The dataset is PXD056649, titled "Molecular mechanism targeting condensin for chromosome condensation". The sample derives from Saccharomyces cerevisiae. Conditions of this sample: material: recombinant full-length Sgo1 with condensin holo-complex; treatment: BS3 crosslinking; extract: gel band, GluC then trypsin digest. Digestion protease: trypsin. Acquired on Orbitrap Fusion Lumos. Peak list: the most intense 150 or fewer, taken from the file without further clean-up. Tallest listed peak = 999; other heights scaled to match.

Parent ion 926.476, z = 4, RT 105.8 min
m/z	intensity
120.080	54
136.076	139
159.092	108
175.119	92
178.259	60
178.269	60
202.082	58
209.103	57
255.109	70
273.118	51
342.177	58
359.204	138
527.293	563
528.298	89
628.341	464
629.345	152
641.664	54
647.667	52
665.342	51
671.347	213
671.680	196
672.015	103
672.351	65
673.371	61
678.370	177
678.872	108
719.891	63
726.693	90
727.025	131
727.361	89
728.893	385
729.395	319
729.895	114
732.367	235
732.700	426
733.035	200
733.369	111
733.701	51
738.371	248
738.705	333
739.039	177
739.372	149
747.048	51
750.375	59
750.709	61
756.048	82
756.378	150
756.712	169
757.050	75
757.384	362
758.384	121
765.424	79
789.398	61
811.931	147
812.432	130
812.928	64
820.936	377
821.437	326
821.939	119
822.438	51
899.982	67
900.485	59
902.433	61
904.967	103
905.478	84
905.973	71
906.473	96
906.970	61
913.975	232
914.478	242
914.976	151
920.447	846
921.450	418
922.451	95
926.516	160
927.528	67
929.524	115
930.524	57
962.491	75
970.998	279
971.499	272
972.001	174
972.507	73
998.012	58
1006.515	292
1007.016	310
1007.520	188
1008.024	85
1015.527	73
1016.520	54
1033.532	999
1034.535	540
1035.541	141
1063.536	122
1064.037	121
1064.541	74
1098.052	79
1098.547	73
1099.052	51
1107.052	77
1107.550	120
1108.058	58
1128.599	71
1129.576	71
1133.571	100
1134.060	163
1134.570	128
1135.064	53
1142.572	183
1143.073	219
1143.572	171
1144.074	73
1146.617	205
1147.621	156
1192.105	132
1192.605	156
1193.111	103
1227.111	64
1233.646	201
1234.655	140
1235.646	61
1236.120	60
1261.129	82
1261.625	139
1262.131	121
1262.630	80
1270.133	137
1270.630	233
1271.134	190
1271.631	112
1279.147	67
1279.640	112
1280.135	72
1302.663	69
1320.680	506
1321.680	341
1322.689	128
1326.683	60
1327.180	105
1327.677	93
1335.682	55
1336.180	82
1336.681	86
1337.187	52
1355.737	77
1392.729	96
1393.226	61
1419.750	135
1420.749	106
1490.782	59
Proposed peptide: RHATRPPLPTLDTPSWNANSAVSSIIYETPAPSR
Match probability: 99%
Runners-up: none found
PTMs: none; Calculated monoisotopic mass: 3701.8914 Da; Organism: Saccharomyces cerevisiae; Measured neutral mass: 3701.875 Da; Cleavage: one end was not made by the enzyme; Order not shown by the fragments: R1-L8, P9-D12, P14-S15, P30-A31, P32-S33
Identified fragments:
ion	m/z
immonium Y	136.076
immonium W	159.092
y1	175.119
int(NS)	202.082
int(HA)	209.103
int(ANS-18)	255.109
int(ANS)	273.118
y3-17	342.177
y3	359.204
y5	527.293
y5 iso1	528.298
y6	628.341
y6 iso1	629.345
b17^3+	647.667
b18^3+	671.347
b18^3+ iso1	671.680
b18^3+ iso2	672.015
b18^3+ iso3	672.351
b12^2+	678.370
b12^2+ iso1	678.872
b13-18^2+	719.891
b13^2+	728.893
b13^2+ iso1	729.395
b13^2+ iso2	729.895
b20^3+	738.371
b20^3+ iso1	738.705
b20^3+ iso2	739.039
b20^3+ iso3	739.372
y7	757.384
y7 iso1	758.384
y15^2+	789.398
b15-18^2+	811.931
b15-18^2+ iso1	812.432
b15-18^2+ iso2	812.928
b15^2+	820.936
b15^2+ iso1	821.437
b15^2+ iso2	821.939
b15^2+ iso3	822.438
y8-18	902.433
b16-18^2+	904.967
b16^2+	913.975
b16^2+ iso1	914.478
b16^2+ iso2	914.976
y8	920.447
y8 iso1	921.450
y8 iso2	922.451
b8	929.524
b8 iso1	930.524
b17-17^2+	962.491
b17^2+	970.998
b17^2+ iso1	971.499
b17^2+ iso2	972.001
b17^2+ iso3	972.507
b18-17^2+	998.012
b18^2+	1006.515
b18^2+ iso1	1007.016
b18^2+ iso2	1007.520
b18^2+ iso3	1008.024
y9-18	1015.527
y9	1033.532
y9 iso1	1034.535
y9 iso2	1035.541
b19^2+	1063.536
b19^2+ iso1	1064.037
b19^2+ iso2	1064.541
b20-18^2+	1098.052
b20-18^2+ iso1	1098.547
b20-18^2+ iso2	1099.052
b20^2+	1107.052
b20^2+ iso1	1107.550
b20^2+ iso2	1108.058
y10-18	1128.599
y10-17	1129.576
b21-18^2+	1133.571
b21-17^2+	1134.060
b21-17^2+ iso1	1134.570
b21-17^2+ iso2	1135.064
b21^2+	1142.572
b21^2+ iso1	1143.073
b21^2+ iso2	1143.572
b21^2+ iso3	1144.074
y10	1146.617
y10 iso1	1147.621
b22^2+	1192.105
b22^2+ iso1	1192.605
b22^2+ iso2	1193.111
b23-17^2+	1227.111
y11	1233.646
y11 iso1	1234.655
b24-18^2+	1270.133
b24-17^2+	1270.630
b24-17^2+ iso1	1271.134
b24-17^2+ iso2	1271.631
b24^2+	1279.147
b24^2+ iso1	1279.640
b24^2+ iso2	1280.135
y12-18	1302.663
y12	1320.680
y12 iso1	1321.680
y12 iso2	1322.689
b25-18^2+	1326.683
b25-18^2+ iso1	1327.180
b25-18^2+ iso2	1327.677
b25^2+	1335.682
b25^2+ iso1	1336.180
b25^2+ iso2	1336.681
b25^2+ iso3	1337.187
b12	1355.737
y13	1419.750
y13 iso1	1420.749
y14	1490.782